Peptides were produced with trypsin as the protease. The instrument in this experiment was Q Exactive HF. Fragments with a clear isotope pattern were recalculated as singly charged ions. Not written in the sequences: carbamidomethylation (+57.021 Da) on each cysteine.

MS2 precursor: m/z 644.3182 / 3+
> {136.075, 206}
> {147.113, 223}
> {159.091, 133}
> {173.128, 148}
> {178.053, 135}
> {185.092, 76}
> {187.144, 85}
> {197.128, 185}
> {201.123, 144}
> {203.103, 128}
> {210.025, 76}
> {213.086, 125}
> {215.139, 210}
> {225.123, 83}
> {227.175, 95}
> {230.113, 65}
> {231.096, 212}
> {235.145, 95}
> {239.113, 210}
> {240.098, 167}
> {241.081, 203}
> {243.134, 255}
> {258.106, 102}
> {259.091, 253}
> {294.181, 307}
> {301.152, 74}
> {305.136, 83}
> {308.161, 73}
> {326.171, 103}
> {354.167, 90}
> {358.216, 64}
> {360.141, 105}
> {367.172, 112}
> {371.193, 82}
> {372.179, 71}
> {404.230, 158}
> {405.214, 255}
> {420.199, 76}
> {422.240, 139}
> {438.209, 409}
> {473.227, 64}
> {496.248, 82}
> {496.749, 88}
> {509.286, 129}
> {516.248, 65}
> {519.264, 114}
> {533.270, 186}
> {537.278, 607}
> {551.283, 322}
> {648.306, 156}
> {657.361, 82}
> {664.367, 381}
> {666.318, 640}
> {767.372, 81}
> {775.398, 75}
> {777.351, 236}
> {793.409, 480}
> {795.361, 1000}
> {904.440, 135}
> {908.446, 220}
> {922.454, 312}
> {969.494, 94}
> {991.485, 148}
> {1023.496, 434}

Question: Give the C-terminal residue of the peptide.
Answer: Lysine, i.e. K.

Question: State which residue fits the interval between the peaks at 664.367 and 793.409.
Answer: It works out to 129.042, which fits glutamine (Q) with deamidation (residue mass 129.043).

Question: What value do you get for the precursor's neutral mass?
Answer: 1929.933 Da, which is the difference m/z − 1.00728 multiplied by 3.

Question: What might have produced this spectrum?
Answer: HTQAVEELTEQ[Deamidated]LEQFK
P(correct): 0.99

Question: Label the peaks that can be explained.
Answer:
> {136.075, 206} [?]
> {147.113, 223} [y1]
> {159.091, 133} [?]
> {173.128, 148} [?]
> {178.053, 135} [?]
> {185.092, 76} [?]
> {187.144, 85} [LT-CO internal]
> {197.128, 185} [LT-H2O internal]
> {201.123, 144} [?]
> {203.103, 128} [TE-CO internal]
> {210.025, 76} [?]
> {213.086, 125} [TE-H2O internal]
> {215.139, 210} [LT internal]
> {225.123, 83} [EL-H2O internal]
> {227.175, 95} [?]
> {230.113, 65} [TQ internal]
> {231.096, 212} [TE internal]
> {235.145, 95} [?]
> {239.113, 210} [b2]
> {240.098, 167} [EQ-H2O internal]
> {241.081, 203} [EE-H2O internal]
> {243.134, 255} [EL internal]
> {258.106, 102} [EQ internal]
> {259.091, 253} [EE internal]
> {294.181, 307} [y2]
> {301.152, 74} [TQA internal]
> {305.136, 83} [?]
> {308.161, 73} [?]
> {326.171, 103} [?]
> {354.167, 90} [EEL-H2O internal]
> {358.216, 64} [?]
> {360.141, 105} [TEQ[Deamidated] internal]
> {367.172, 112} [b3]
> {371.193, 82} [LEQ internal]
> {372.179, 71} [EEL internal]
> {404.230, 158} [y3-H2O]
> {405.214, 255} [y3-NH3]
> {420.199, 76} [b4-H2O]
> {422.240, 139} [y3]
> {438.209, 409} [b4]
> {473.227, 64} [EELT internal]
> {496.248, 82} [b9-H2O 2+]
> {496.749, 88} [b9-H2O 2+ isotope]
> {509.286, 129} [a5]
> {516.248, 65} [?]
> {519.264, 114} [b5-H2O]
> {533.270, 186} [y4-H2O]
> {537.278, 607} [b5]
> {551.283, 322} [y4]
> {648.306, 156} [b6-H2O]
> {657.361, 82} [?]
> {664.367, 381} [y5]
> {666.318, 640} [b6]
> {767.372, 81} [a7]
> {775.398, 75} [y6-H2O]
> {777.351, 236} [b7-H2O]
> {793.409, 480} [y6]
> {795.361, 1000} [b7]
> {904.440, 135} [y7-H2O]
> {908.446, 220} [b8]
> {922.454, 312} [y7]
> {969.494, 94} [?]
> {991.485, 148} [b9-H2O]
> {1023.496, 434} [y8]

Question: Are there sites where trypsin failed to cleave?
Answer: Missed sites: 0.

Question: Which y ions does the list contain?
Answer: y1, y2, y3, y4, y5, y6, y7 and y8.